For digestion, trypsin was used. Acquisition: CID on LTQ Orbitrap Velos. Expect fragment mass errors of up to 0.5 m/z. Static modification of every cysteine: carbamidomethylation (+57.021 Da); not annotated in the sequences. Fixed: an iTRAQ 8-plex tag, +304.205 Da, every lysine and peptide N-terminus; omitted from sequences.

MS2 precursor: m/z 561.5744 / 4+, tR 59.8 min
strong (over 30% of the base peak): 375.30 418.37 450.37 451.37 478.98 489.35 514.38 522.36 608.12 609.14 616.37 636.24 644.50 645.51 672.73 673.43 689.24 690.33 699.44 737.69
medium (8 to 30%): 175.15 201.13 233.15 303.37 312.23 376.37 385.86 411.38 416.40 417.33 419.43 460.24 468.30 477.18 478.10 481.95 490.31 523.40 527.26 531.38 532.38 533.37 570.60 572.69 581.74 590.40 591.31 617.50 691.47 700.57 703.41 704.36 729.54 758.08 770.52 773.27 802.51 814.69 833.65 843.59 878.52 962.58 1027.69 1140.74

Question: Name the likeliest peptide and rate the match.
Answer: IAPLAEGALPYNLAELQR, 0.99

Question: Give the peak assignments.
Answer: 609.14 = y10^2 | 616.37 = y5 | 489.35 = b2 | 644.50 = y11^2 | 418.37 = b1 | 737.69 = y13^2 | 672.73 = y12^2 | 699.44 = b4 | 773.27 = y14^2 | 617.50 = y5 M+1 | 490.31 = b2 M+1 | 416.40 = y3 | 770.52 = b5 | 729.54 = y6 | 1140.74 = b9 | 1027.69 = b8 | 758.08 = b12^2 | 814.69 = b13^2 | 527.26 = y4-H2O | 700.57 = b4 M+1 | 175.15 = y1 | 419.43 = b1 M+1 | 843.59 = y7 | 303.37 = y2

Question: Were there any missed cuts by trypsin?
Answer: None present.

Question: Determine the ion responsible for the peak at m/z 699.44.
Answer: The signal at m/z 699.44 corresponds to b4, namely the first 4 residues (IAPL), charge 1+.

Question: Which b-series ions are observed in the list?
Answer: b1, b2, b4, b5, b8, b9, b12 and b13.

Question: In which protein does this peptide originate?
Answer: Electrogenic aspartate/glutamate antiporter SLC25A12, mitochondrial (Slc25a12, F1LX07, Rattus norvegicus), residues 291 to 308.